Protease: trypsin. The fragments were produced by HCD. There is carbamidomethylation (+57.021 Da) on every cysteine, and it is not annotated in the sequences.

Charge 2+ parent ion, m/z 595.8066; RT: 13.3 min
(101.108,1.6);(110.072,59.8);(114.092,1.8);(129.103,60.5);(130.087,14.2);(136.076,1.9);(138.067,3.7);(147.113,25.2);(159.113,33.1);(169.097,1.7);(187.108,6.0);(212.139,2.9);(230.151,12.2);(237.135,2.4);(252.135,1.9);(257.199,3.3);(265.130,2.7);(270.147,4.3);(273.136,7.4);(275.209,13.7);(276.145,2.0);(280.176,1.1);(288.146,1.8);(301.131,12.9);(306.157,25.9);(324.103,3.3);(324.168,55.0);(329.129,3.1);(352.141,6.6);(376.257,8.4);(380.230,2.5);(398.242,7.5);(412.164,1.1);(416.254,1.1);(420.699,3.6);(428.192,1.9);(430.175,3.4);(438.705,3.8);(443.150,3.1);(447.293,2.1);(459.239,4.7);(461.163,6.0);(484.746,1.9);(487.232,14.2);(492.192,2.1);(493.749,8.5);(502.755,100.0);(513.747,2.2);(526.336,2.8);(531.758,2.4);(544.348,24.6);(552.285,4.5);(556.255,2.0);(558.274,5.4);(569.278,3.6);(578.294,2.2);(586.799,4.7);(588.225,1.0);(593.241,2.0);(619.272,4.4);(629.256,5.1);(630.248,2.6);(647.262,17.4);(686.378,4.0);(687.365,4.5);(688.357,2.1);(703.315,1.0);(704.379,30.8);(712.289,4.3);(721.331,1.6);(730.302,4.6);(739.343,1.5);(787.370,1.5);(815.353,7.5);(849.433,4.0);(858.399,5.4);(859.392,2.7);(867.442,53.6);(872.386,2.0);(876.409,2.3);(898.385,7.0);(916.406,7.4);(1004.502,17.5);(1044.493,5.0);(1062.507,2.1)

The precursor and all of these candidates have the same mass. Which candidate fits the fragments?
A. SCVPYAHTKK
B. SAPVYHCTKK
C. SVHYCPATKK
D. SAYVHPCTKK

Candidate C, SVHYCPATKK.

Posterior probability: 0.99
Interpreted peaks: 101.108 immonium K; 110.072 immonium H; 129.103 y1-H2O; 130.087 y1-NH3; 136.076 immonium Y; 147.113 y1; 159.113 a2; 169.097 b2-H2O; 187.108 b2; 212.139 internal TK-H2O; 230.151 internal TK; 237.135 internal VH; 252.135 internal PAT-H2O; 257.199 y2-H2O; 270.147 internal PAT; 273.136 internal HY-CO; 275.209 y2; 301.131 internal HY; 306.157 b3-H2O; 324.103 internal YC; 324.168 b3; 329.129 internal CPA; 376.257 y3; 398.242 internal PATK; 430.175 internal CPAT; 447.293 y4; 459.239 a4; 461.163 internal HYC; 487.232 b4; 492.192 internal YCPA; 493.749 y8-H2O++; 502.755 y8++; 513.747 b9-H2O++; 526.336 y5-H2O; 544.348 y5; 552.285 y9++; 586.799 precursor-H2O++; 619.272 a5; 629.256 b5-H2O; 647.262 b5; 704.379 y6; 815.353 b7; 849.433 y7-H2O; 867.442 y7; 898.385 b8-H2O; 916.406 b8; 1004.502 y8; 1044.493 b9